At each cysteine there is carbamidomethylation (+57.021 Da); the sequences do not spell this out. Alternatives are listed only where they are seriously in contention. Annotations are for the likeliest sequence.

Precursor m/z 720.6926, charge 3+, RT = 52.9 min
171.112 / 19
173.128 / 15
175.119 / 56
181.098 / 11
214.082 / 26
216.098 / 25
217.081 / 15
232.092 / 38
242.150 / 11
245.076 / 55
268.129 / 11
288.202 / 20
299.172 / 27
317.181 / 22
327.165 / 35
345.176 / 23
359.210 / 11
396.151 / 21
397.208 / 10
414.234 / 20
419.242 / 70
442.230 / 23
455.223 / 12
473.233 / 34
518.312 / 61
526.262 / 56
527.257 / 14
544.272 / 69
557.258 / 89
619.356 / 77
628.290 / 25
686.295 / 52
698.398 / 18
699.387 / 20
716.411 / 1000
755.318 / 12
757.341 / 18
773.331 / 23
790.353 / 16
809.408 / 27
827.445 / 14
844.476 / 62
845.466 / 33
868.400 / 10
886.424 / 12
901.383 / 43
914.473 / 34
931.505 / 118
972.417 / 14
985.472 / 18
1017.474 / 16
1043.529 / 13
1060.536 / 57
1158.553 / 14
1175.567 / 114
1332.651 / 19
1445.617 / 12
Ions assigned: y1 +R (175.119), y2 +L (288.202), y3 +M (419.242), y4 +V (518.312), y5 +T (619.356), y6 +P (716.411), y7 +Q (844.476), y8 +S (931.505), y9 +E (1060.536), y10 +D (1175.567), b3 +SGS (232.092), b4 +I (345.176), b5 +Q (473.233), b6 +A (544.272), b10 (886.424), y6-H2O (698.398), y6-NH3 (699.387), y7-NH3 (827.445), y8-NH3 (914.473), y9-NH3 (1043.529), y10-NH3 (1158.553), b3-H2O (214.082), b4-H2O (327.165), b5-H2O (455.223), b6-H2O (526.262), a4 (317.181), int. SQ (216.098), int. ES (217.081), int. IQ (242.150), int. DE (245.076), int. PSTGV (442.230), int. PSTGVD (557.258)
Likeliest peptide: SGSIQAPSTGVDESQPTVMLR - confident
PTMs: none
Chemical formula: C89H150N26O34S
Theoretical neutral mass: 2159.0528 Da
Precursor mass error: +1.4 ppm
Backbone bonds with an ion: 15 of 20
Protein's organism: Sordaria macrospora
Order taken from the database: S1-S3, P7-G10

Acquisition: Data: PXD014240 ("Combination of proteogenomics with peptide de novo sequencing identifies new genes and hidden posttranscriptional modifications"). The sample is from Sordaria macrospora. Experimental condition: strain: R19027 (wild type); genotype: wild type; genome: PRJNA391581; material: mycelium; time: 7 days; medium: BMM liquid medium; method: trypsin digestion, pH 8. Enzyme: trypsin.